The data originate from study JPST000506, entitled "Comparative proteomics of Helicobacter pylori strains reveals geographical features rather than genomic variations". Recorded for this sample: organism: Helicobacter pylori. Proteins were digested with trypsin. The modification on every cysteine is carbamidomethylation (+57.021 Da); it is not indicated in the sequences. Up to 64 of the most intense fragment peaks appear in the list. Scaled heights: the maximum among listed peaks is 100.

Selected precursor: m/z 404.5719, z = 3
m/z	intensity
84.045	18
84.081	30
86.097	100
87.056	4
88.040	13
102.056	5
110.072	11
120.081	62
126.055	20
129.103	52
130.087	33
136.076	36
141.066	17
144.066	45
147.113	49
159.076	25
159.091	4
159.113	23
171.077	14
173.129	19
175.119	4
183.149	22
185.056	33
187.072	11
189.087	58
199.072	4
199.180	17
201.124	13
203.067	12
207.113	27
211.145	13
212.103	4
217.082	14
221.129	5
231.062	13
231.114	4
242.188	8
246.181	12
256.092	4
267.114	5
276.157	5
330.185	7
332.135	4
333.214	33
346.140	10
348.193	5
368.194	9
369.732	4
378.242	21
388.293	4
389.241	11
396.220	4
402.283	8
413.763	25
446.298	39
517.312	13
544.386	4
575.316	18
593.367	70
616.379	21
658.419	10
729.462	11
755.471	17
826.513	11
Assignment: DDILPNGVIKK
Probability correct: 0.99
Mods: none; Calculated mass: 1210.6921 Da; Error: +1.4 ppm; Explained intensity: 31%; Cleavages seen: 6 of 10; Species: Helicobacter pylori; Neutral mass: 1210.694 Da; Order not shown by the fragments: G7-V8, I9-K10
Interpreted peaks: imm. L/I 86.097 | y1-H2O 129.103 | y1 147.113 | y1-NH3 130.087 | imm. K-NH3 84.081 | y7²⁺ 378.242 | y7 755.471 | a1 88.040 | b2 231.062 | a2 203.067 | y6 658.419 | PNGV internal 368.194 | y3 388.293 | y5 544.386 | y7-NH3²⁺ 369.732 | imm. N 87.056